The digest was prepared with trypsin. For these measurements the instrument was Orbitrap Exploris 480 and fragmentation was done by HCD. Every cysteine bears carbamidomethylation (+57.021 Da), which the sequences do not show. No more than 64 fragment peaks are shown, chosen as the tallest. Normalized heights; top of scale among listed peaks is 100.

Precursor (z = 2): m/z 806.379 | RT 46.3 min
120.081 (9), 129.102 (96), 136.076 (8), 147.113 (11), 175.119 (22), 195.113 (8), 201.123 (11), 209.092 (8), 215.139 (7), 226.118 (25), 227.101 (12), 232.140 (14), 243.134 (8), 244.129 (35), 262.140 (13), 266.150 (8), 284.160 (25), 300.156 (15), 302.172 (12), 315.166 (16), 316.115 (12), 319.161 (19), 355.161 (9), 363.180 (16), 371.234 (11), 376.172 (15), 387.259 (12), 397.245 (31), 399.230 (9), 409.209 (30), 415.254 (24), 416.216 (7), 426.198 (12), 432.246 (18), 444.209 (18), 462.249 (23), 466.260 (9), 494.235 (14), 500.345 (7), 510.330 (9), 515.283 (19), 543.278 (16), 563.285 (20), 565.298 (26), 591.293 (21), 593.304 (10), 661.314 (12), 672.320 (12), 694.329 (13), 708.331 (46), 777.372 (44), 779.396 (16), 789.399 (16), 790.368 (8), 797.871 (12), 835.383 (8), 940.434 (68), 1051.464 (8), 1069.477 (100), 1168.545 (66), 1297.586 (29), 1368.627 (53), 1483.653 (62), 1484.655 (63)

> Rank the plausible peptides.
KDAEVEYWEVMGR
Match probability: 99%
Lower-ranked matches: none

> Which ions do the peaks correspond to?
mz,ion
136.076,imm(Y)
175.119,y1
226.118,b2-H2O
227.101,b2-NH3
232.140,y2
244.129,b2
300.156,int(AEV)
315.166,b3
316.115,int(DAE)
363.180,y3
416.216,a4
426.198,b4-H2O
444.209,b4
462.249,y4
515.283,a5
543.278,b5
591.293,y5
672.320,b6
777.372,y6
797.871,p-NH3 2+
835.383,b7
940.434,y7
1051.464,y8-H2O
1069.477,y8
1168.545,y9
1297.586,y10
1368.627,y11
1483.653,y12
1484.655,y12 isotope

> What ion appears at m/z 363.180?
m/z 363.180 corresponds to y3, i.e. the last 3 residues (MGR), charge 1+.

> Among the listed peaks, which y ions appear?
y1, y2, y3, y4, y5, y6, y7, y8, y9, y10, y11 and y12.